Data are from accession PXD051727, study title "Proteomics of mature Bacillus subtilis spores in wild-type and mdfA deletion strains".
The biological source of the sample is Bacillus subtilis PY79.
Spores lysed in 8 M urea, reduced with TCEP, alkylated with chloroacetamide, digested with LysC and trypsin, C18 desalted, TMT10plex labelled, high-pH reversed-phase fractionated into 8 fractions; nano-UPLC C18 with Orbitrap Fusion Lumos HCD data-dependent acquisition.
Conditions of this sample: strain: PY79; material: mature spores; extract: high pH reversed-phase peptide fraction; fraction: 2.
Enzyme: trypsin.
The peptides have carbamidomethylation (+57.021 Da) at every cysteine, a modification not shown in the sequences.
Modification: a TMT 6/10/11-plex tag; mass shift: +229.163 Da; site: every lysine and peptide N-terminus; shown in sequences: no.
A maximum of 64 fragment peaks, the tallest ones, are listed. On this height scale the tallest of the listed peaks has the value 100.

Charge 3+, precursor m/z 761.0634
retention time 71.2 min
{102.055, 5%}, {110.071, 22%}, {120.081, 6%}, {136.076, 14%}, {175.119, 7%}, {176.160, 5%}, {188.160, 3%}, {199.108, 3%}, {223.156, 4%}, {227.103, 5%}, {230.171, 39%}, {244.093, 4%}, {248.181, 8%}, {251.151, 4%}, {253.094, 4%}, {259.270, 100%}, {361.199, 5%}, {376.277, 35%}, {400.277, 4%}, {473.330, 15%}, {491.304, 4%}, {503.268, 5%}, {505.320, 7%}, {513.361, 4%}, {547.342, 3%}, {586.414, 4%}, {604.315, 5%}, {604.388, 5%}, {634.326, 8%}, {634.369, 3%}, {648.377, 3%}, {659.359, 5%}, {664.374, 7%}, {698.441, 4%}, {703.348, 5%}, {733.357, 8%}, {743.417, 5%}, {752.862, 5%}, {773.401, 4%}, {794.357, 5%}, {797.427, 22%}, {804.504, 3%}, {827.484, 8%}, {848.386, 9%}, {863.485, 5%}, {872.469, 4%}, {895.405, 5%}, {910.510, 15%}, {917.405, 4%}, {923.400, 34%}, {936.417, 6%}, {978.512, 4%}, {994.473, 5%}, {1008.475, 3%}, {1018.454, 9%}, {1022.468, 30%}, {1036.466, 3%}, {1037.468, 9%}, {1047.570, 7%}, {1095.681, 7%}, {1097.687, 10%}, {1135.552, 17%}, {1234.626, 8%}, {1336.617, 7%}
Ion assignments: {"376.277": "y1+ +K", "505.320": "y2+ +E", "634.369": "y3+ +E", "797.427": "y4+ +Y", "910.510": "y5+ +L", "1047.570": "y6+ +H", "634.326": "b4+", "794.357": "b5+ +C", "923.400": "b6+ +E", "1022.468": "b7+ +V", "1135.552": "b8+ +I", "1234.626": "b9+ +V", "491.304": "a3+", "895.405": "a6+", "994.473": "a7+", "102.055": "Imm-E", "110.071": "Imm-H", "136.076": "Imm-Y", "230.171": "cleaved tag"}
Peptide: TTSDCEVIVHLYEEK 99%
Mods: only the fixed ones
Error: -1.3 ppm
Intensity explained: 46%
Protein: Asparagine synthetase [glutamine-hydrolyzing] 2 (asnH, P42113)
Taxon: Bacillus subtilis